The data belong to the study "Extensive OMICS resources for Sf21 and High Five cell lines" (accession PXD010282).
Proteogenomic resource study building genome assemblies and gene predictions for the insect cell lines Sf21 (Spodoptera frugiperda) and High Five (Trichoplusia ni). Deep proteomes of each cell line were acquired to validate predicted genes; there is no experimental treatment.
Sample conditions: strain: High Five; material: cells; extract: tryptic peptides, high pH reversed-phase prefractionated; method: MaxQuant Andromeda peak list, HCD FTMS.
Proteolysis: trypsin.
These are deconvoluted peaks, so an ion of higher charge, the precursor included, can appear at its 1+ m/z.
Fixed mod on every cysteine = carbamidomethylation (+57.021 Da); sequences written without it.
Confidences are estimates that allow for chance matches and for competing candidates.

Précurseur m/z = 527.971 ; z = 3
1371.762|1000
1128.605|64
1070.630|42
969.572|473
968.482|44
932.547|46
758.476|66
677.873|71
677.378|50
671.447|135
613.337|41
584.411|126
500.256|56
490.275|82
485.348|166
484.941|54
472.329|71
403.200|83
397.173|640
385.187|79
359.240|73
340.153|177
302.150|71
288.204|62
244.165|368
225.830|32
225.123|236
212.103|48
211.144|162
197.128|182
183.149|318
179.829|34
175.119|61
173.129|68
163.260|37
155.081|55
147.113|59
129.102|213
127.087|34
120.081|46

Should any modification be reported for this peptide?
No, there is none to report.

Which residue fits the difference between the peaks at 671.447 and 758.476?
With a residue mass of 87.032, serine (S) matches the gap of 87.029.

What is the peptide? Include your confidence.
#1 LPPGFTPNSSVLKPK (prob. 99%)

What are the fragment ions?
1371.76 y(13) | 969.57 y(9) | 244.17 y(2) | 183.15 a(2) | 129.10 y(1)-H2O | 485.35 y(4) | 211.14 b(2) | 671.45 y(6) | 584.41 y(5) | 403.20 int(PGFT) | 490.28 y(14)+++ | 302.15 int(PGF) | 677.87 y(13)-NH3++ | 758.48 y(7) | 147.11 y(1) | 155.08 int(PG) | 677.38 y(13)-H2O++ | 212.10 int(PN) | 120.08 Imm-F | 1070.63 y(10) | 613.34 b(6) | 127.09 int(PG-CO)